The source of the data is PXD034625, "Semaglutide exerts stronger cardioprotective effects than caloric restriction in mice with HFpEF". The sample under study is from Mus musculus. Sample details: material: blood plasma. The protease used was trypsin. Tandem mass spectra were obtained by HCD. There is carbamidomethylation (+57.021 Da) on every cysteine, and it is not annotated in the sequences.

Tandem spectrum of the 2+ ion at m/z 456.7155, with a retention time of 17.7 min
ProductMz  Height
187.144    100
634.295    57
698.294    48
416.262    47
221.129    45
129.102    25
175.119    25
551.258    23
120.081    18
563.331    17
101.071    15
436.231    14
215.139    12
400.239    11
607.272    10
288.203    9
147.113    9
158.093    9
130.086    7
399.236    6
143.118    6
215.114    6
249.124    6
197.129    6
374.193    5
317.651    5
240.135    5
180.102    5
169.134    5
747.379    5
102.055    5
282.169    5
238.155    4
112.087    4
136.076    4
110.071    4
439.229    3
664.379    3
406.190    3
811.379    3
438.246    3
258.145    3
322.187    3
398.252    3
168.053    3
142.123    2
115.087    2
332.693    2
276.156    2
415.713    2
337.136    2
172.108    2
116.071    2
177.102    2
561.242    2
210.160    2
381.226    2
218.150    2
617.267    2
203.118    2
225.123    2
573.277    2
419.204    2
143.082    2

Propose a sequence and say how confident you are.
TLM[Oxidation]DNFR
Estimated probability: 99%
Other candidates: n/a

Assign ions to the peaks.
112.087 is immonium R-NH3, 120.081 is immonium F, 158.093 is y1-NH3+, 175.119 is y1+, 187.144 is a2+, 197.129 is b2-H2O+, 215.139 is b2+, 322.187 is y2+, 374.193 is y6-CH4SO++, 406.190 is y6++, 419.204 is y3-NH3+, 436.231 is y3+, 551.258 is y4+, 634.295 is y5-CH4SO+, 698.294 is y5+, 747.379 is y6-CH4SO+, 811.379 is y6+